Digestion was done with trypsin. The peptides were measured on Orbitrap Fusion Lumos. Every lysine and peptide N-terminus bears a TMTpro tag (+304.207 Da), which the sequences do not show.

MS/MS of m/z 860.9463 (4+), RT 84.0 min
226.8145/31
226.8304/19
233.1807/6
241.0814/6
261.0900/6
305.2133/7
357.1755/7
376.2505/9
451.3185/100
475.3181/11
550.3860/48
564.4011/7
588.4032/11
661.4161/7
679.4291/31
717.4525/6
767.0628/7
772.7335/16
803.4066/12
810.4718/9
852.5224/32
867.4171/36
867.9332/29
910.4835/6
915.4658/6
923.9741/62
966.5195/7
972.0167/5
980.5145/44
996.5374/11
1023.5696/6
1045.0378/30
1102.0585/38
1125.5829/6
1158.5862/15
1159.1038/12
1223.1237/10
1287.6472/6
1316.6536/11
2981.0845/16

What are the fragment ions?
261.0900 (ME internal) | 305.2133 (cleaved tag) | 357.1755 (DQL internal) | 376.2505 (b1) | 451.3185 (y1) | 475.3181 (b2) | 550.3860 (y2) | 588.4032 (b3) | 661.4161 (y3-18) | 679.4291 (y3) | 717.4525 (b4) | 803.4066 (b12(2+)) | 810.4718 (y4) | 915.4658 (b14-17(2+)) | 923.9741 (b14(2+)) | 980.5145 (b15(2+)) | 996.5374 (y6) | 1045.0378 (b16(2+)) | 1102.0585 (b17(2+)) | 1125.5829 (y7) | 1223.1237 (b19(2+)) | 1287.6472 (b20(2+)) | 1316.6536 (b10-18)

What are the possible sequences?
AVIESENSAERDQLLENLQ[Deamidated]EGMEVK
Conf.: 98%
Alternatives: none found